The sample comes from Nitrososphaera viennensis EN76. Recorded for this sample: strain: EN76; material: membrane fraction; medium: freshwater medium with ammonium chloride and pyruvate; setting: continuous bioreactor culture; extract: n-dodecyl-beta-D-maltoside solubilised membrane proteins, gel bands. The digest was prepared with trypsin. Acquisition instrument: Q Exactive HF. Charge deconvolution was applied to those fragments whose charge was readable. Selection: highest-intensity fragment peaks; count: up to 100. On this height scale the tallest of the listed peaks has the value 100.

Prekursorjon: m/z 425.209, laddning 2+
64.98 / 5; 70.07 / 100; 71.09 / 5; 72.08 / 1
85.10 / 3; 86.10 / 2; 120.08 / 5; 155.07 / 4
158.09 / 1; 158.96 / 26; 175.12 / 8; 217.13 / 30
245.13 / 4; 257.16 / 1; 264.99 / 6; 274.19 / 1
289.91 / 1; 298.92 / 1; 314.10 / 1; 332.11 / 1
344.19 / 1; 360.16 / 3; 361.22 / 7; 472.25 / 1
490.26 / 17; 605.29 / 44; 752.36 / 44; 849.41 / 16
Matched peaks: immonium P 70.07, immonium V 72.08, immonium F 120.08, y1-NH3+ 158.09, y1+ 175.12, a2+ 217.13, b2+ 245.13, y2-NH3+ 257.16, y2+ 274.19, internal-DES-H2O 314.10, internal-DES 332.11, y3-NH3+ 344.19, b3+ 360.16, y3+ 361.22, y4-H2O+ 472.25, y4+ 490.26, y5+ 605.29, y6+ 752.36, parent+ 849.41
Best hit: PFDESVR (confidence 99%)
Modified residues: none; Molecular formula: C37H56N10O13; Intensity explained: 84%; Backbone bonds with an ion: 6 of 6; Protein match: Uncharacterized protein (NVIE_004910, A0A060HM83); Residues: 39-45; Measured neutral mass: 848.403 Da; Peptide ends: one end was not made by the enzyme